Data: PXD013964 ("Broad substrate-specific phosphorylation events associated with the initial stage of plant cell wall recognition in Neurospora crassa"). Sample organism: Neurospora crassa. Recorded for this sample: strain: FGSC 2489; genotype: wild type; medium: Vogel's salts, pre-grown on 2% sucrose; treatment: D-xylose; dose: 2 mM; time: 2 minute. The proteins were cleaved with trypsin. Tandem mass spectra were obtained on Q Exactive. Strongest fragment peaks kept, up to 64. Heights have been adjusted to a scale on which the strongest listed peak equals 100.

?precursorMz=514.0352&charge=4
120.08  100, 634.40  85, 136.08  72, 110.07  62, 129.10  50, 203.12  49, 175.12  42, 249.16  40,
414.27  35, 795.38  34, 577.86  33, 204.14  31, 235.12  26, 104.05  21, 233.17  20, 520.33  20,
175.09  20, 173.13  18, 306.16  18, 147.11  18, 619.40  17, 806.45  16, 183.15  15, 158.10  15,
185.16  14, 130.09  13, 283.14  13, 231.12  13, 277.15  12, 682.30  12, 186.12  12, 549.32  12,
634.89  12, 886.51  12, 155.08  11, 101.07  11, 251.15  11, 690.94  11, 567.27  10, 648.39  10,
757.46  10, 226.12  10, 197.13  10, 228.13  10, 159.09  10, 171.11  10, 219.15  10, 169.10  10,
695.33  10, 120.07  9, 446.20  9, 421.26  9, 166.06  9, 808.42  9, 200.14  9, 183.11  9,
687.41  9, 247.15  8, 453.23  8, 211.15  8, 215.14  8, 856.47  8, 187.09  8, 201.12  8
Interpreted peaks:
| m/z | ion |
|---|---|
| 147.11 | y1 |
| 204.14 | y2 |
| 414.27 | y4 |
| 215.14 | y6+++ |
| 757.46 | y7 |
| 886.51 | y8 |
| 687.41 | y12++ |
| 211.15 | b2 |
| 808.42 | b7 |
| 129.10 | y1-H2O |
| 130.09 | y1-NH3 |
| 186.12 | y2-H2O |
| 249.16 | y5-H2O++ |
| 183.15 | a2 |
| 567.27 | int. PHFNA |
| 101.07 | Imm-Q |
| 110.07 | Imm-H |
| 120.08 | Imm-F |
Peptide candidates:
#1 IPHFNAQVFLENKTPIGK [99%]
Elemental formula: C96H149N25O25
Calculated mass: 2052.1156 Da
Bonds covered: 9 of 17
Precursor neutral mass: 2052.112 Da
Order not shown by the fragments: I1-P2, H3-A6, V8-L10, K13-T14, P15-I16